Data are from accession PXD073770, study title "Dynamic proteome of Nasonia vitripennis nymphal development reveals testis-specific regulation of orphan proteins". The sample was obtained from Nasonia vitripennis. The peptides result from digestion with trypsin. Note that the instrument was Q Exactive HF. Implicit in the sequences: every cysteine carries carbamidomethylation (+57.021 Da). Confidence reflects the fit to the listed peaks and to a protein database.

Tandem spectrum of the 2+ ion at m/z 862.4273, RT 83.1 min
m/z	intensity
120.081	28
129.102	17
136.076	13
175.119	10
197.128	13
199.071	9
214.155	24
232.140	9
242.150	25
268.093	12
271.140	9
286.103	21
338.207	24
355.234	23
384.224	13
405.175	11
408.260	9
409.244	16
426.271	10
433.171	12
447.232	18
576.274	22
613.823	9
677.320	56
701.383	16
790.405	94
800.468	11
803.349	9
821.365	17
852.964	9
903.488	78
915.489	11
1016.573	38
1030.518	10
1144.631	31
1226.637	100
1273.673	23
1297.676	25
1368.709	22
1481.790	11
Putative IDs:
1. DTSFEQLILTETNGR, very high, 99%
Chemical formula: C73H118N20O28
Precursor mass error: -1.4 ppm
Matched intensity: 53%
Bonds covered: 10 of 14
Fragment annotation: 175.119 = y1; 232.140 = y2; 447.232 = y4; 576.274 = y5; 677.320 = y6; 790.405 = y7; 903.488 = y8; 1016.573 = y9; 1144.631 = y10; 1273.673 = y11; 821.365 = b7; 199.071 = b2-H2O; 286.103 = b3-H2O; 433.171 = b4-H2O; 803.349 = b7-H2O; 405.175 = int. FEQ; 120.081 = immonium F
Likely interfering peptide: QLLAAPVDDAAEILAGR, 2+, precursor 861.98. Ions: 242.150 = b2; 355.234 = b3; 426.271 = b4; 915.489 = y9; 1030.518 = y10; 1226.637 = y12; 1297.676 = y13; 1368.709 = y14; 1481.790 = y15